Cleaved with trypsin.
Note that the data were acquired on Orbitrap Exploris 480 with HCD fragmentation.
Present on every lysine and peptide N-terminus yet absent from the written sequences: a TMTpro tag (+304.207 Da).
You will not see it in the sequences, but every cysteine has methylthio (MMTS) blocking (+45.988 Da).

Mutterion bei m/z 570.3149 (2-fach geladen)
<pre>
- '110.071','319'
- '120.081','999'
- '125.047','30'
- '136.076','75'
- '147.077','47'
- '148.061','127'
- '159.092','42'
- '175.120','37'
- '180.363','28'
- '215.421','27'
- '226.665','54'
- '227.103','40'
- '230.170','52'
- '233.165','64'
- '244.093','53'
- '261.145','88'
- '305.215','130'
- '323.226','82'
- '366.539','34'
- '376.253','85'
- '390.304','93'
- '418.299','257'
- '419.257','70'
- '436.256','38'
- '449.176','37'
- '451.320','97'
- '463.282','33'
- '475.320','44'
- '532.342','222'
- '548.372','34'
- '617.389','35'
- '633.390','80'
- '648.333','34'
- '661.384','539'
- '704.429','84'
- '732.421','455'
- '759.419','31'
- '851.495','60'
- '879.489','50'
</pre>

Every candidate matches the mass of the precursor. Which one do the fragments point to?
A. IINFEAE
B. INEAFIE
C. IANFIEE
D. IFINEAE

INEAFIE, candidate B. Matched b and y ions by option: 2 for A, 7 for B, 2 for C and 2 for D.

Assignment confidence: very high
Assigned peaks:
- y1, 148.061
- y2, 261.145
- b1, 418.299
- b2, 532.342
- b3, 661.384
- b4, 732.421
- b5, 879.489
- a1, 390.304
- a3, 633.390
- a4, 704.429
- a5, 851.495
- internal NE, 244.093
- imm(F), 120.081
- whole tag, 305.215